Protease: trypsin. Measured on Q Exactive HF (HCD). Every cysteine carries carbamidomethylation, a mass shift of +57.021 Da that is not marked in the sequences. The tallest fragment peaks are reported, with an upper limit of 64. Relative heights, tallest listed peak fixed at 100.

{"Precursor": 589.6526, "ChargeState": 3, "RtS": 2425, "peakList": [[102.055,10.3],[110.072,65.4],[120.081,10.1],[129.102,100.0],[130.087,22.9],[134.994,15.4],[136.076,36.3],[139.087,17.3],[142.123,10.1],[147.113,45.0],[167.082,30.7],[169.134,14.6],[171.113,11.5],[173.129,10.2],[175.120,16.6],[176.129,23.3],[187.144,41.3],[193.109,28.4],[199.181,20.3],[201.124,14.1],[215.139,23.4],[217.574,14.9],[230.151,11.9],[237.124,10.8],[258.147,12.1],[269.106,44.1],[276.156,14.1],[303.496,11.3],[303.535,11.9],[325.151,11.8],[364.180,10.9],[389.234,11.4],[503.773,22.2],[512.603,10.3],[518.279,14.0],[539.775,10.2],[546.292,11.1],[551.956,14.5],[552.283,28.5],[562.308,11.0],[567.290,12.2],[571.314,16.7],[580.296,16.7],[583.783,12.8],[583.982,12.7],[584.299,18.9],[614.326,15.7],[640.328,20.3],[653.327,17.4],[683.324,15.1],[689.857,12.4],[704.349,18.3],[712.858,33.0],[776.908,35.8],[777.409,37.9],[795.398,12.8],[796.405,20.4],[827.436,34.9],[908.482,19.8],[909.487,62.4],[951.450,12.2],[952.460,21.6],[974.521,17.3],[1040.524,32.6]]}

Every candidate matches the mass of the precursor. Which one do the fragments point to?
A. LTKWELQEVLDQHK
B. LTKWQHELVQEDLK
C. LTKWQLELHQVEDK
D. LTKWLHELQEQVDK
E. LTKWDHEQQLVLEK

The answer is E, LTKWDHEQQLVLEK. Matches (b and y ions) = 5 for A, 5 for B, 5 for C, 6 for D and 11 for E.

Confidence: high, 99%
Labelled peaks: y1 = 147.113, y2 = 276.156, y3 = 389.234, y9^2+ = 562.308, y11^2+ = 712.858, y12^2+ = 776.908, y12^3+ = 518.279, y13^2+ = 827.436, y13^3+ = 551.956, b2 = 215.139, b9^2+ = 583.783, b10^2+ = 640.328, b11^2+ = 689.857, y1-H2O = 129.102, y1-NH3 = 130.087, y2-H2O = 258.147, y11-NH3^2+ = 704.349, a2 = 187.144, prec-NH3^3+ = 583.982, imm E = 102.055, imm H = 110.072, y12^2+ iso1 = 777.409